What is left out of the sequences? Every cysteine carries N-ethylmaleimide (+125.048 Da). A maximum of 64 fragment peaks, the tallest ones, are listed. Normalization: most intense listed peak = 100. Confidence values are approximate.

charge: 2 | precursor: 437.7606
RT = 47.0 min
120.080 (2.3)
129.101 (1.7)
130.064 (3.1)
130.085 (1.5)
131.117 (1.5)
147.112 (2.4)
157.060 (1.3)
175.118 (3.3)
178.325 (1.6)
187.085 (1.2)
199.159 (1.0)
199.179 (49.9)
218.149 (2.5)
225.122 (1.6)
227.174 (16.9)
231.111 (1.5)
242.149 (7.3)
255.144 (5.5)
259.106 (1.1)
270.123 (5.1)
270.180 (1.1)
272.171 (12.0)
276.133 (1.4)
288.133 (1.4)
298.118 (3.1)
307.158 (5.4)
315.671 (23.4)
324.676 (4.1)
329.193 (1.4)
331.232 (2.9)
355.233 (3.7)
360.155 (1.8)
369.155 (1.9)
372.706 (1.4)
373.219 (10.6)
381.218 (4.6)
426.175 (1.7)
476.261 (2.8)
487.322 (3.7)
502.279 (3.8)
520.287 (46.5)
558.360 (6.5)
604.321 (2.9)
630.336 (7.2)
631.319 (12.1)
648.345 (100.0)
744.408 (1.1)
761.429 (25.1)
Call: ILQFTPR, toss-up; LLQFTPR, toss-up
I/L variants: identical fragment masses.
Measured neutral mass: 873.507 Da
Peaks accounted for (best match):
immonium F 120.080
y1 175.118
a2 199.179
b2 227.174
int(LQ) 242.149
y2-NH3 255.144
y2 272.171
int(QF) 276.133
y5-H2O(2+) 315.671
y5(2+) 324.676
b3 355.233
y6-NH3(2+) 372.706
y3 373.219
y6(2+) 381.218
y4-H2O 502.279
y4 520.287
y5-H2O 630.336
y5-NH3 631.319
y5 648.345
y6-NH3 744.408
y6 761.429

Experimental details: The study covers Yarrowia lipolytica and Rhodotorula toruloides. The sample: strain: IFO0880; material: cells; method: label-free data-dependent acquisition, Orbitrap Fusion Lumos. Proteins were cut into peptides with trypsin. The spectra were recorded with HCD fragmentation.